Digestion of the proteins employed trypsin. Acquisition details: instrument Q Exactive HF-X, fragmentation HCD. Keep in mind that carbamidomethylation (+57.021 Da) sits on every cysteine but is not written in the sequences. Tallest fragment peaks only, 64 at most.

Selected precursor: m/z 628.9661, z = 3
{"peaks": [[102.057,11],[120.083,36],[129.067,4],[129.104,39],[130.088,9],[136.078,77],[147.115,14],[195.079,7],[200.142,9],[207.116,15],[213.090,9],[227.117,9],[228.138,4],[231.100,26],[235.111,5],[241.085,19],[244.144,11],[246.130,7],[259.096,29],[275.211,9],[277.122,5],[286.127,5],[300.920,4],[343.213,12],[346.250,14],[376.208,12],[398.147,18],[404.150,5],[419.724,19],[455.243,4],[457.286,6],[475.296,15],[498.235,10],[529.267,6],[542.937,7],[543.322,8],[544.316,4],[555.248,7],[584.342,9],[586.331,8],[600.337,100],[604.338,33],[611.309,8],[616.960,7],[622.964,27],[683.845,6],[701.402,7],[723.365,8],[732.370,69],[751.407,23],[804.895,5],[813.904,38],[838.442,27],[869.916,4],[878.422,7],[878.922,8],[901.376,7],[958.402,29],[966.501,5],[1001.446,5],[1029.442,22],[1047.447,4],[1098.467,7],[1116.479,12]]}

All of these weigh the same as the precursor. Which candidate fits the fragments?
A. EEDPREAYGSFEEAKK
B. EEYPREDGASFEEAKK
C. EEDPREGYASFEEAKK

Choose B, EEYPREDGASFEEAKK. Series b and y, matched ions: 13 for A, 17 for B and 14 for C.

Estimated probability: 99%
What each peak is:
102.057 → a_1
120.083 → Imm-F
129.067 → internal GA
129.104 → y_1-18
130.088 → y_1-17
136.078 → Imm-Y
147.115 → y_1
200.142 → internal AK
207.116 → internal SF-28
231.100 → a_2
235.111 → internal SF
241.085 → b_2-18
259.096 → b_2
275.211 → y_2
277.122 → internal FE
346.250 → y_3
376.208 → y_6^2
404.150 → b_3-18
419.724 → y_7^2
455.243 → y_8^2
457.286 → y_4-18
475.296 → y_4
498.235 → internal PRED
542.937 → y_14^3
586.331 → y_5-18
604.338 → y_5
622.964 → p-18^3
683.845 → y_12^2
723.365 → y_13-18^2
732.370 → y_13^2
751.407 → y_6
804.895 → y_14-18^2
813.904 → y_14^2
838.442 → y_7
869.916 → y_15-17^2
878.422 → y_15^2
878.922 → y_15^2 isotope
901.376 → b_7-18
958.402 → b_8-18
966.501 → y_9
1029.442 → b_9-18
1047.447 → b_9
1116.479 → b_10-18